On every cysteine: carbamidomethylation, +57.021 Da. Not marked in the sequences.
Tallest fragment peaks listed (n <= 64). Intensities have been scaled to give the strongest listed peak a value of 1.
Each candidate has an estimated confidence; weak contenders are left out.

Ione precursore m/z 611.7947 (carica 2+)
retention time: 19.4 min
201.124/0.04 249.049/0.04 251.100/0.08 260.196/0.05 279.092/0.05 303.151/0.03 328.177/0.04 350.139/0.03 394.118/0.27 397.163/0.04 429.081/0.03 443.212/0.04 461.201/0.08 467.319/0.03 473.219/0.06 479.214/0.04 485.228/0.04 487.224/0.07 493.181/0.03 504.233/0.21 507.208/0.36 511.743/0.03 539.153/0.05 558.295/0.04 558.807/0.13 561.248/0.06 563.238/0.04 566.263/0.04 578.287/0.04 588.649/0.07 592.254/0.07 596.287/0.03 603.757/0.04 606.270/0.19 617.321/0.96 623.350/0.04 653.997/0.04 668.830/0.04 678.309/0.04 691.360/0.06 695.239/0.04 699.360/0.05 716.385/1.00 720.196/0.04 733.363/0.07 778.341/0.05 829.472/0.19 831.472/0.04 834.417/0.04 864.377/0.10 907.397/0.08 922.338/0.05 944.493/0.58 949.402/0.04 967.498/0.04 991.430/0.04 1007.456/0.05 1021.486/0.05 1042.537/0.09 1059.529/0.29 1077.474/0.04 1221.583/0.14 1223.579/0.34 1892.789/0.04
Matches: {"YDDLVINNEK": 0.99}
Modifications: none; Molecular formula: C53H83N13O20; Calculated monoisotopic mass: 1221.5877 Da; Protein match: Protein disulfide-isomerase (PDIGIT_LOCUS11602, A0A9W4UND8); Taxon: Periconia digitata; Measured neutral mass: 1221.575 Da; Peptide ends: one end was not made by the enzyme; Order not shown by the fragments: N7-K10
Annotated peaks: y4 = 504.233, y5 = 617.321, y6 = 716.385, y7 = 829.472, y8 = 944.493, y9 = 1059.529, b2 = 279.092, b3 = 394.118, b4 = 507.208, b5 = 606.270, y4-17 = 487.224, y6-17 = 699.360, a2 = 251.100, DDLV internal = 443.212

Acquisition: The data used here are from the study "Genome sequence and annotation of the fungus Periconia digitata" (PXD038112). Sample from Periconia digitata. Sample details: strain: Y3 (CNCM I-4278); material: mycelium. Digestion of the proteins employed trypsin. Mass spectrometer: timsTOF Pro.